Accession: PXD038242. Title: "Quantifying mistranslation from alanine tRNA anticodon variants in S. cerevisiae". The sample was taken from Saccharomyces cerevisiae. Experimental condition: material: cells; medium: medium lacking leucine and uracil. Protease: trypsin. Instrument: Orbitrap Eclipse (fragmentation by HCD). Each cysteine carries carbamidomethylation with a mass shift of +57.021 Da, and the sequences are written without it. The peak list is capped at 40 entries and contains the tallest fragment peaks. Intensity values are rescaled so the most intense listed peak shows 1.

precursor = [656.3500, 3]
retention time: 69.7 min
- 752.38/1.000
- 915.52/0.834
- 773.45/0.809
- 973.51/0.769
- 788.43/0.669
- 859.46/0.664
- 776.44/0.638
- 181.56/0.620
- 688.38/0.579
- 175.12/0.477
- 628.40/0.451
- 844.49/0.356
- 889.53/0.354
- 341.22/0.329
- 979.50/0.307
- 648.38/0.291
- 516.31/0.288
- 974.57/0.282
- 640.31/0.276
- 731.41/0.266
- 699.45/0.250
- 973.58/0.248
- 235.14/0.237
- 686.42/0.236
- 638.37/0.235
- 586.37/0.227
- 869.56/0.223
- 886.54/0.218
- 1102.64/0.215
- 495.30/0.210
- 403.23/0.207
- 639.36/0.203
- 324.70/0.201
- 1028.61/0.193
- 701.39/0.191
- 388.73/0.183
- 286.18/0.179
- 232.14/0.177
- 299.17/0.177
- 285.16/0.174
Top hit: YVGAK[Acetyl]SCSVSISK[Acetyl]ILDR - 35%
Marked peaks: 175.12 [y1]; 403.23 [y3]; 516.31 [y4]; 686.42 [y5]; 773.45 [y6]; 886.54 [y7]; 235.14 [a2]